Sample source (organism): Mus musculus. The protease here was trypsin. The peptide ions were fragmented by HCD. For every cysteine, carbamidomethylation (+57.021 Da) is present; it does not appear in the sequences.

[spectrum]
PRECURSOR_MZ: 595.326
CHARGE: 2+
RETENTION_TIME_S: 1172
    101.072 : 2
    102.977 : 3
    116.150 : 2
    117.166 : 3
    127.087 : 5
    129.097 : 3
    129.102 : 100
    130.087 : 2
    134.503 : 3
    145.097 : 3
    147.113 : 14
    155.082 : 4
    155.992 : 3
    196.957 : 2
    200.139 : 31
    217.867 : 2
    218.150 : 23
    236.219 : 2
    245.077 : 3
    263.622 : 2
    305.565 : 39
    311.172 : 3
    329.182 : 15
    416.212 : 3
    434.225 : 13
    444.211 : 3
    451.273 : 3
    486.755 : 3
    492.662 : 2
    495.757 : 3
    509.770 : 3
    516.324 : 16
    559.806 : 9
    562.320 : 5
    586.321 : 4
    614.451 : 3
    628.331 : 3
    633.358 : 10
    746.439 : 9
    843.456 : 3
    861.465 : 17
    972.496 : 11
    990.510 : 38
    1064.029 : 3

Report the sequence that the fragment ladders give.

The precursor at m/z 595.326, charge 2+, has a neutral mass of 1188.637 Da.

Starting from water plus a proton (19.018), the y series reads from the C-terminus:
y1 147.113: +128.095 = K
y2 218.150: +71.037 = A
y4 434.225: +216.075 = perhaps D + T, or E + S (order unknown)
y5 562.320: +128.095 = K
y6 633.358: +71.038 = A
y7 746.439: +113.081 = L/I
y8 861.465: +115.026 = D
y9 990.510: +129.045 = E
MH+ minus the last y ion: 199.13 = perhaps A + K (order unknown)

The b series is read from the N-terminus and starts from a proton (1.007):
b2 200.139: +199.132 = perhaps A + K (order unknown)
b3 329.182: +129.043 = E
b4 444.211: +115.029 = D
b6 628.331: +184.120 = perhaps A + L/I (order unknown)
b8 843.456: +215.125 = perhaps K + S (order unknown)
b9 972.496: +129.040 = E
End of the b ladder to MH+ - H2O: 199.14 = perhaps A + K (order unknown)

Joining the ladders at b 843.456 and y 434.225: 87.03 = S

The steps fix <199.132>EDLAKSEAK, where a mass stands for residues that they leave open. Leu and Ile weigh the same, so both are written L.

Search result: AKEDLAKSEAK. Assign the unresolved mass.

- AK: calculated 199.132, observed 199.132
Total: 1188.635 Da calculated, 1188.637 Da from the precursor.

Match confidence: 0.99
What each peak is:
* 129.102 = y(1)-H2O
* 130.087 = y(1)-NH3
* 147.113 = y(1)
* 200.139 = b(2)
* 218.150 = y(2)
* 245.077 = int ED
* 311.172 = b(3)-H2O
* 329.182 = b(3)
* 416.212 = y(4)-H2O
* 434.225 = y(4)
* 444.211 = b(4)
* 486.755 = b(9)²⁺
* 495.757 = y(9)²⁺
* 559.806 = y(10)²⁺
* 562.320 = y(5)
* 586.321 = p-H2O²⁺
* 628.331 = b(6)
* 633.358 = y(6)
* 746.439 = y(7)
* 843.456 = b(8)
* 861.465 = y(8)
* 972.496 = b(9)
* 990.510 = y(9)